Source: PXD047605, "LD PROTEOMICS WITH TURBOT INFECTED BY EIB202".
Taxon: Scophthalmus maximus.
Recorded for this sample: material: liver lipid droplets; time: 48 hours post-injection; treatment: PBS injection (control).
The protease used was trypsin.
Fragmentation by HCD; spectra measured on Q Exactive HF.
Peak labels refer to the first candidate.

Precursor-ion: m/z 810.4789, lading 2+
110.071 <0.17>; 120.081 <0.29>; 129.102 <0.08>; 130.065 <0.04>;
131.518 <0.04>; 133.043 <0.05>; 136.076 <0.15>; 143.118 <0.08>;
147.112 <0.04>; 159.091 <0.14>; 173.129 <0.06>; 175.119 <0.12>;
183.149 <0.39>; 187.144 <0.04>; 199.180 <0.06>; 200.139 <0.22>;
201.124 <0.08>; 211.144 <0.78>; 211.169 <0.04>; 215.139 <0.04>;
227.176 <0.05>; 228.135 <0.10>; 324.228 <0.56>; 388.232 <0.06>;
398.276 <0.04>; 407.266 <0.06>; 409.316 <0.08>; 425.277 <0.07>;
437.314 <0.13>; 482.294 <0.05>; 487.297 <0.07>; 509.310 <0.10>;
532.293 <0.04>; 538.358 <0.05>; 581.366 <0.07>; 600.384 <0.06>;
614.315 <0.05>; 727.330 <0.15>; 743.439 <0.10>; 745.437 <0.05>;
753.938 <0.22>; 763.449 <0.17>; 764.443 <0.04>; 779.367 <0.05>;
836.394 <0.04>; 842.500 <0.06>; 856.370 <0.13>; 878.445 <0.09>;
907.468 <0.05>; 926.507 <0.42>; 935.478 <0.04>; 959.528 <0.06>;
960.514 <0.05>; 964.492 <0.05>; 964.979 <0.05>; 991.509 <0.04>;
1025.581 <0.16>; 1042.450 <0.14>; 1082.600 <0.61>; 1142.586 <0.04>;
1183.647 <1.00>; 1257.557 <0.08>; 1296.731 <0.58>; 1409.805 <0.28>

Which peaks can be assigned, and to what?
136.076 = imm(Y), 175.119 = y1, 183.149 = a2, 187.144 = int(IT-28), 199.180 = int(II-28), 211.144 = b2, 215.139 = int(IT), 227.176 = int(II), 324.228 = b3, 388.232 = y4, 409.316 = a4, 425.277 = int(PIIT), 437.314 = b4, 482.294 = int(PIITG), 487.297 = y5, 538.358 = b5, 581.366 = int(PIITGV), 600.384 = y6, 753.938 = y14(2+), 763.449 = y7, 926.507 = y8, 1025.581 = y9, 1082.600 = y10, 1183.647 = y11, 1296.731 = y12, 1409.805 = y13

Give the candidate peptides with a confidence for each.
{"IPIITGVYYIVGGVR": "99%"}

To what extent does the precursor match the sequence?
From the calculated m/z, 810.4796, an error of -0.9 ppm follows.